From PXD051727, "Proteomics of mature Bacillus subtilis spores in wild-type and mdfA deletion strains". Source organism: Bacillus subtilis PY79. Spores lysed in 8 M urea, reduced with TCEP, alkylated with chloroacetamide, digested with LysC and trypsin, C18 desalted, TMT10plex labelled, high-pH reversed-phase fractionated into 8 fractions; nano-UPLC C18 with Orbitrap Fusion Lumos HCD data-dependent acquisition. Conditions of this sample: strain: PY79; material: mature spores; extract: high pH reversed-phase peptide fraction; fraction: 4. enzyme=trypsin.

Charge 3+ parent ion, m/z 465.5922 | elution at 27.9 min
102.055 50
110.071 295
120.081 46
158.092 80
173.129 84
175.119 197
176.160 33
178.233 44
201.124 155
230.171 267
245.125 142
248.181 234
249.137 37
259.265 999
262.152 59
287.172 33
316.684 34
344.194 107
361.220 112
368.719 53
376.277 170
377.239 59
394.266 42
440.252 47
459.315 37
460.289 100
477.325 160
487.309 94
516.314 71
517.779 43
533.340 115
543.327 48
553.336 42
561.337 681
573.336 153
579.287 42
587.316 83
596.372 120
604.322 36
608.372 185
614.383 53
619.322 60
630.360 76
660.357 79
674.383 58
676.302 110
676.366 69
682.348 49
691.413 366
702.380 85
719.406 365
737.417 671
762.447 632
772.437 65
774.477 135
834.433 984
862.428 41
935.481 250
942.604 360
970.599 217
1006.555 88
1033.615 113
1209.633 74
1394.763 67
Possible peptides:
- (+229.16)-FRGEN(+0.98)TVVSR [99%]
Modified residues: a TMT 6/10/11-plex tag on the N-terminus and deamidation on N5
Precursor error: +2.2 ppm
Matched intensity: 44%
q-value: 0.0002
Protein match: DNA-directed RNA polymerase subunit beta (rpoB, P37870)
Taxon: Bacillus subtilis
Annotation: E immonium at 102.055; F immonium at 120.081; y1-NH3 at 158.092; y1 at 175.119; tag ion at 230.171; y2-NH3 at 245.125; y2 at 262.152; b3-NH3 2+ at 287.172; y3-NH3 at 344.194; y3 at 361.220; b1 at 377.239; y4 at 460.289; b2-NH3 at 516.314; b7 2+ at 517.779; b2 at 533.340; y5-H2O at 543.327; y5 at 561.337; b3-NH3 at 573.336; y6 at 676.366; a4 at 691.413; b4-NH3 at 702.380; b4 at 719.406; b5 at 834.433; y8 at 862.428; b6 at 935.481; precursor at 1394.763